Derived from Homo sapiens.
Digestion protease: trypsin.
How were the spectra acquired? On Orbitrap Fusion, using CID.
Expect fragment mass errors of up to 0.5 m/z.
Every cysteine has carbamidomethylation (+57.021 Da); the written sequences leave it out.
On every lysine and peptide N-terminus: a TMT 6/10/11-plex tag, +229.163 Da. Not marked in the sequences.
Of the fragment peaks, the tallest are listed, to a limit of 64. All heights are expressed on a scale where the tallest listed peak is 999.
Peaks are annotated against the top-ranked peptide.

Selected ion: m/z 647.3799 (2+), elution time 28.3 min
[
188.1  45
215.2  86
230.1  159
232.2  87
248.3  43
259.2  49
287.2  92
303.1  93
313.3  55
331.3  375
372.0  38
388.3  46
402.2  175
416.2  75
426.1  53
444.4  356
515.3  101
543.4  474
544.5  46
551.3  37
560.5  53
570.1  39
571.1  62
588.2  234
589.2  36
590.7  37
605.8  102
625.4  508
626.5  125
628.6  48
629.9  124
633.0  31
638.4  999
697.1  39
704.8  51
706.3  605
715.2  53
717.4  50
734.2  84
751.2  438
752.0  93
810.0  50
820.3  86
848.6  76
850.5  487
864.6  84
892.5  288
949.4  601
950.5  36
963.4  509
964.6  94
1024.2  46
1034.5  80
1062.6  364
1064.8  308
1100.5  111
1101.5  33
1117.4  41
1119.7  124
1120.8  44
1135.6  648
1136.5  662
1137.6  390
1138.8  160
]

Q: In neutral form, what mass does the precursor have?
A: 1292.745 Da, i.e. (m/z − 1.00728) × 2.

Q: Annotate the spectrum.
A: 638.4 = prec-H2O++, 706.3 = b4+, 949.4 = b6+, 963.4 = y8+, 850.5 = y7+, 543.4 = b3+, 751.2 = y6+, 331.3 = b1+, 1062.6 = b7+, 444.4 = b2+, 892.5 = b5+, 588.2 = y5+, 402.2 = y4+, 1119.7 = b8+, 515.3 = a3+, 964.6 = y8+ 13C, 303.1 = a1+, 232.2 = y2+, 215.2 = y2-NH3+, 734.2 = y6-NH3+, 1034.5 = a7+, 416.2 = a2+, 571.1 = y5-NH3+, 544.5 = b3+ 13C, 1120.8 = b8+ 13C, 950.5 = b6+ 13C, 589.2 = y5+ 13C

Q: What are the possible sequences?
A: TIVYWGIGR (confident, 99%)

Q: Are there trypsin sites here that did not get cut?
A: No site was missed.

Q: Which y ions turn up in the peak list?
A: y2, y4, y5, y6, y7 and y8.

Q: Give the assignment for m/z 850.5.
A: That peak, m/z 850.5, is y7+: the last 7 residues (VYWGIGR), charge 1+.